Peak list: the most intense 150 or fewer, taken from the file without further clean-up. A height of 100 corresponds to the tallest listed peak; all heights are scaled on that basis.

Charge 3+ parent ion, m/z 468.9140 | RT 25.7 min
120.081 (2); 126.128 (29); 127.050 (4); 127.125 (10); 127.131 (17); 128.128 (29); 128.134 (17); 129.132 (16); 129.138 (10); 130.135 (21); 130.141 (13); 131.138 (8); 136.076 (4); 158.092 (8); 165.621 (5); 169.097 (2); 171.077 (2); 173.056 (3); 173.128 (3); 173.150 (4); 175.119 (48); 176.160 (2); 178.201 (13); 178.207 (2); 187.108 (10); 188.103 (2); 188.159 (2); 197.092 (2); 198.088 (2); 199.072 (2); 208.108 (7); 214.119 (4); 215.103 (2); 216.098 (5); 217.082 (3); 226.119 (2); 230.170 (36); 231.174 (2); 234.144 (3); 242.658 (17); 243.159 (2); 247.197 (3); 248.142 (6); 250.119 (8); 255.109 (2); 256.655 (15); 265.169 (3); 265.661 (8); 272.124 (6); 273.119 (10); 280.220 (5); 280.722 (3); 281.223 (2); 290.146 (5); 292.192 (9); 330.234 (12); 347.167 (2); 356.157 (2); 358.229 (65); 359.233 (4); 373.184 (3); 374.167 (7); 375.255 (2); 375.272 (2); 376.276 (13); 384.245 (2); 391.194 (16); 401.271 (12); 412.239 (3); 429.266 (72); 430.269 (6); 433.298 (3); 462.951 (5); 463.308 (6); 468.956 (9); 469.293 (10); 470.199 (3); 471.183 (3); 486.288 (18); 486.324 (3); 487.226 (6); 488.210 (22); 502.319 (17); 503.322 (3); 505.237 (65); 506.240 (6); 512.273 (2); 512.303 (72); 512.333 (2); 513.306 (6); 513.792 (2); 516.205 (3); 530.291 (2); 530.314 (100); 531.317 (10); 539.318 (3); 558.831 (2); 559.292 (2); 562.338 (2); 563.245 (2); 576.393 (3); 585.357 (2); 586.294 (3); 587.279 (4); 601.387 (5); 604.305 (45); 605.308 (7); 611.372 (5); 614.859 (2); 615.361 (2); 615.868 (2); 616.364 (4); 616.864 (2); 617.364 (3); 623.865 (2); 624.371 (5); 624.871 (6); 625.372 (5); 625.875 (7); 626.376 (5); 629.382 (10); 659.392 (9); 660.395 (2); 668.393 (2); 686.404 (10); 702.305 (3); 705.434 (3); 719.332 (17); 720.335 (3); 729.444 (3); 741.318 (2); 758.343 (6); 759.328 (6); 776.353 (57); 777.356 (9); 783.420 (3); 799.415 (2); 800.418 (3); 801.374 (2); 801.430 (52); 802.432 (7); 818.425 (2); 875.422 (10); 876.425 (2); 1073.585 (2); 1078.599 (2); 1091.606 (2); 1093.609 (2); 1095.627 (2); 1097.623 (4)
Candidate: (+229.16)-QATVGDVNTDR [firm, 99%]
Modified residues: a TMT 6/10/11-plex tag on the N-terminus; Formula: C54[13C]4H98N17[15N]O22; Calculated mass: 1403.7208 Da; Explained intensity: 76%; Protein: Acyl-CoA-binding protein (Dbi, P31786); Protein positions: 34-44; Organism: Mus musculus; Measured neutral mass: 1403.720 Da; Order not fixed by the main ion series: none
Assignments: reporter ion 126.128, reporter ion 127.125, reporter ion 127.131, reporter ion 128.128, reporter ion 128.134, reporter ion 129.132, reporter ion 129.138, reporter ion 130.135, reporter ion 130.141, reporter ion 131.138, y1-NH3 158.092, internal-GD 173.056, y1 175.119, internal-DV-CO 187.108, internal-NT-CO 188.103, internal-NT-H2O 198.088, internal-TD-H2O 199.072, internal-VN 214.119, internal-DV 215.103, internal-NT 216.098, internal-TD 217.082, cleaved tag 230.170, cleaved tag+i 231.174, internal-VGD 272.124, y2-NH3 273.119, y2 290.146, a1 330.234, b1 358.229, b1+i 359.233, y3-H2O 373.184, y3-NH3 374.167, y3 391.194, a2 401.271, b2-NH3 412.239, b2 429.266, b2+i 430.269, y4-H2O 487.226, y4-NH3 488.210, a3 502.319, a3+i 503.322, y4 505.237, y4+i 506.240, b3-H2O 512.303, b3-H2O+i 513.306, b3 530.314, b3+i 531.317, y5-H2O 586.294, y5-NH3 587.279, a4 601.387, y5 604.305, y5+i 605.308, b4-H2O 611.372, b4 629.382, b5-H2O 668.393, b5 686.404, y6-NH3 702.305, y6 719.332, y6+i 720.335, y7-H2O 758.343, y7-NH3 759.328, y7 776.353, y7+i 777.356, b6-H2O 783.420, b6 801.430, b6+i 802.432, y8 875.422, y8+i 876.425

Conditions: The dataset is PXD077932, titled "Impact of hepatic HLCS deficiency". Taxon: Mus musculus. Experimental condition: run type: fraction series; material: liver; genotype: Hlcs floxed; time: 24 h fasted; tmt mix: eGFP-injected control and iCre-injected Hlcs liver knockout; fraction: 4. The digest was prepared with trypsin. The instrument was Orbitrap Fusion Lumos, and the fragmentation method was HCD.